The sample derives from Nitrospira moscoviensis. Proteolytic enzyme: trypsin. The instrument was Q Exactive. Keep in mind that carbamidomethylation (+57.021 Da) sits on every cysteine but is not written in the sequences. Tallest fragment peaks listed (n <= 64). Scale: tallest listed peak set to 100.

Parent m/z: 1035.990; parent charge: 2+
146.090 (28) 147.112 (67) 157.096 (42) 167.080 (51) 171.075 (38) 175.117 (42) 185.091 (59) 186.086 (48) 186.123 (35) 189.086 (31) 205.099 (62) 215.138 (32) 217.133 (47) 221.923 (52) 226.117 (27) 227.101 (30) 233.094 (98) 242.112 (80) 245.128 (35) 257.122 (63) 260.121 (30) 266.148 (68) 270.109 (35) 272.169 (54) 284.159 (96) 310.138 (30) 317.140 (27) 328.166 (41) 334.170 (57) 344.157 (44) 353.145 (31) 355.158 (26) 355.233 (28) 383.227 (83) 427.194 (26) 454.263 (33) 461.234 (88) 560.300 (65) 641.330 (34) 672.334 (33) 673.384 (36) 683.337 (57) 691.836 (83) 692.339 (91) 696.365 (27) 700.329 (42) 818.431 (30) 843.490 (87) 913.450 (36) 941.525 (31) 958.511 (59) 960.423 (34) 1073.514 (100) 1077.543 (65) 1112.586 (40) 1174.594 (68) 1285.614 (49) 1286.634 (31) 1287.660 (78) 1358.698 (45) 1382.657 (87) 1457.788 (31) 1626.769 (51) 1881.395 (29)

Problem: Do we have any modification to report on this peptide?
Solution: Yes, deamidation on N9.

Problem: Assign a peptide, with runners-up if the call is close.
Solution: TSAGQPFPN[+0.9840]GTVMVMEIYK (90%)

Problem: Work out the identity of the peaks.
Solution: [(147.112, "y(1)+"), (683.337, "y(5)+"), (913.450, "y(7)+"), (1285.614, "y(11)+"), (1382.657, "y(12)+"), (691.836, "y(12)++"), (1626.769, "y(14)+"), (189.086, "b(2)+"), (260.121, "b(3)+"), (317.140, "b(4)+"), (171.075, "b(2)-H2O+"), (242.112, "b(3)-H2O+"), (427.194, "b(5)-H2O+"), (257.122, "internal AGQ"), (270.109, "internal PN[+0.9840]G"), (344.157, "internal SAGQ"), (692.339, "y(12)++ iso1")]

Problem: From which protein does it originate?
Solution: Hemoglobin-like protein HbN (Modular protein) (Modular protein) (NITMOv2_4131, A0A0K2GHS1), residues 197 to 215.

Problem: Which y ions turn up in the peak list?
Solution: y1, y5, y7, y11, y12 and y14.